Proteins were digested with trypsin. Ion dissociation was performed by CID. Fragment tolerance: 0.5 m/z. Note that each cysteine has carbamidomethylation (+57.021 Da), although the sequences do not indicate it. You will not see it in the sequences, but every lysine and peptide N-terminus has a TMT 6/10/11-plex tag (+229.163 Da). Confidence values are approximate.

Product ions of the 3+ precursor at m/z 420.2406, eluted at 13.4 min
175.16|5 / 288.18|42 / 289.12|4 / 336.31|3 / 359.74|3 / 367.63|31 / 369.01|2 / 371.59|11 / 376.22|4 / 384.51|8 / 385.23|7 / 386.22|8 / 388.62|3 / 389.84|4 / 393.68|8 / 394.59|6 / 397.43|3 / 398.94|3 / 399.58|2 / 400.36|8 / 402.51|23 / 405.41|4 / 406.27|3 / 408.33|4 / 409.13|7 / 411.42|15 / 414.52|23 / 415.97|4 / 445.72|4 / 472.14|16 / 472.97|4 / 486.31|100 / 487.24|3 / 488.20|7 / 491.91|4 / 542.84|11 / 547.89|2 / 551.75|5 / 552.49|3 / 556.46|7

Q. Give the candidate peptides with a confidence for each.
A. RQQEAELR
P(correct): 0.85

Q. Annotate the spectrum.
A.
* 175.16 = y1
* 288.18 = y2
* 386.22 = b1 or b4^2
* 414.52 = parent-H2O^3
* 486.31 = a2 or b6^2
* 488.20 = y4
* 542.84 = b7^2

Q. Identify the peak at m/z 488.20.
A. The ion y4 gives the peak at m/z 488.20; it corresponds to the last 4 residues (AELR), charge 1+.